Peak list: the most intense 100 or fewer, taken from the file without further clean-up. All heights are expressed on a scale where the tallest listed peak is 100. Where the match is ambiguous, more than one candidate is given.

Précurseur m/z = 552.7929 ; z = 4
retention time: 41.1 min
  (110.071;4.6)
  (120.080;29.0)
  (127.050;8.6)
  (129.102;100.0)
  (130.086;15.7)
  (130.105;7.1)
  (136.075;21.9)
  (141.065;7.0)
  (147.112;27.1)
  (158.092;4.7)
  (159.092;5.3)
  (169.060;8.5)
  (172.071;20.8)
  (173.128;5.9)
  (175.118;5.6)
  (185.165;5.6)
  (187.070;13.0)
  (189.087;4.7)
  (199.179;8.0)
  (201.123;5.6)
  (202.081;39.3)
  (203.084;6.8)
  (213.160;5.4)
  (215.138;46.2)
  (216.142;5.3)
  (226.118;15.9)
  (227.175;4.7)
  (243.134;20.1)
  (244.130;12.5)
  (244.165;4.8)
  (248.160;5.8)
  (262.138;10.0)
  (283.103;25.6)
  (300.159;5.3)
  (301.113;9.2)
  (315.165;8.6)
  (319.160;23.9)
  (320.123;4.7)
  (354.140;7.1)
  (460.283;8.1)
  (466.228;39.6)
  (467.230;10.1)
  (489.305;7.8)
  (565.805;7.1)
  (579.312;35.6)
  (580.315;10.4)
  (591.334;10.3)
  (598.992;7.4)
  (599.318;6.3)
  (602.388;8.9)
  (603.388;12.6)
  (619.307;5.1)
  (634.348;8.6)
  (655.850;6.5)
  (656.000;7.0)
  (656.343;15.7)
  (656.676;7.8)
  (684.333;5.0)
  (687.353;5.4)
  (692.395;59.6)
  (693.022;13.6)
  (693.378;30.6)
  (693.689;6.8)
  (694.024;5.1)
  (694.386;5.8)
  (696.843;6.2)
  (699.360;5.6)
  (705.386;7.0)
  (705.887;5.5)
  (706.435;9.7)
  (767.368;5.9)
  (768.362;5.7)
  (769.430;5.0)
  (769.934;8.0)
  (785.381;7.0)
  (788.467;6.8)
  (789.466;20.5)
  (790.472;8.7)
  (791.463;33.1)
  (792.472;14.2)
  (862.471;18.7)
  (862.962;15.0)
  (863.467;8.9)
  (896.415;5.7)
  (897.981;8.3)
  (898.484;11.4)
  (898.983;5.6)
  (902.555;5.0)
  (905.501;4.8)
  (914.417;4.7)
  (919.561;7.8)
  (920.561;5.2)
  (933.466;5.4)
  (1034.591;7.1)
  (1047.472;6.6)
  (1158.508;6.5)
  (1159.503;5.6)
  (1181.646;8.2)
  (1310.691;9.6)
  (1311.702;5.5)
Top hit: IEGNAGEKVEFDKVLLFGDK
Certainty: 0.99
Other contenders: -
Chemical formula: C100H158N24O32; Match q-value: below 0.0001; Measured neutral mass: 2207.142 Da
Marked peaks:
| m/z | ion |
|---|---|
| 129.102 | y1-H2O+ |
| 692.395 | y6+ |
| 215.138 | a2+ |
| 466.228 | y4+ |
| 579.312 | y5+ |
| 791.463 | y7+ |
| 120.080 | imm. F |
| 147.112 | y1+ |
| 283.103 | internal-EGN-H2O |
| 319.160 | y3+ |
| 243.134 | b2+ |
| 862.471 | y15++ |
| 130.086 | y1-NH3+ |
| 792.472 | y7+ iso1 |
| 244.130 | y2-H2O+ |
| 898.484 | y16++ iso1 |
| 580.315 | y5+ iso1 |
| 591.334 | y10++ |
| 467.230 | y4+ iso1 |
| 262.138 | y2+ |
| 1310.691 | y11+ |
| 301.113 | internal-EGN |
| 897.981 | y16++ |
| 1181.646 | y10+ |
| 460.283 | y8++ |
| 769.934 | y13++ iso1 |
| 919.561 | y8+ |
| 598.992 | y16+++ |
| 130.105 | y1-H2O+ iso1 |
| 1034.591 | y9+ |
| 705.386 | y12++ |
| 655.850 | y11++ |
| 898.983 | y16++ iso2 |
| 705.887 | y12++ iso1 |
| 1311.702 | y11+ iso1 |
| 300.159 | b3+ |
| 216.142 | a2+ iso1 |
| 920.561 | y8+ iso1 |
| 769.430 | y13++ |
| 320.123 | internal-FGD |
Looks chimeric with: SNIWLAAVTK, 2+, precursor 551.81. Ions: b2+ 202.081, y2+ 248.160, b3+ 315.165, y5+ 489.305, y6+ 602.388, y7+ 788.467

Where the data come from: The enzyme used for digestion was trypsin. Instrument: Orbitrap Exploris 480 (fragmentation by HCD).